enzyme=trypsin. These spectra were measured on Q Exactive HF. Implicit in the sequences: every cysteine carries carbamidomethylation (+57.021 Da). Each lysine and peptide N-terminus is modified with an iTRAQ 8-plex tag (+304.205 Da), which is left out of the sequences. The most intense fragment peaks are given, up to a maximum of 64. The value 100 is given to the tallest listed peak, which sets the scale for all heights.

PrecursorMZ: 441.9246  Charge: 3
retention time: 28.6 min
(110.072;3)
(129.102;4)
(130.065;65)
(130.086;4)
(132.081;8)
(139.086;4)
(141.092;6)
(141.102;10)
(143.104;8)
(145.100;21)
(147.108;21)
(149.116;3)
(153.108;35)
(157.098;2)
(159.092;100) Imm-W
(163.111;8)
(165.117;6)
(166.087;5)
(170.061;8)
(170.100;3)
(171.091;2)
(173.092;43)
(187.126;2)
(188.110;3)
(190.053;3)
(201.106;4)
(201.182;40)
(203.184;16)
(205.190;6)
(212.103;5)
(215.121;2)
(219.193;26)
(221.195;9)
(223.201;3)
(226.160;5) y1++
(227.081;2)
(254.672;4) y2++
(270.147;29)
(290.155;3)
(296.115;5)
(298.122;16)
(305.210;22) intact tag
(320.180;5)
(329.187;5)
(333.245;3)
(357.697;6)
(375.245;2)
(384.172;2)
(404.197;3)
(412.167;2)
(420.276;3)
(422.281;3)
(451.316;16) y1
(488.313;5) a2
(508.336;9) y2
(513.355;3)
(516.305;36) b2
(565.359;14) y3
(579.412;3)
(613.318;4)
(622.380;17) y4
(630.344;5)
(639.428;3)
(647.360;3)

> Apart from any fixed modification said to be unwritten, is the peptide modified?
No modifications to list.

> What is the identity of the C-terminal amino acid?
That is lysine (K).

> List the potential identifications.
  PNWGGGK, fairly confident

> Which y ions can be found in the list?
y1, y2, y3 and y4.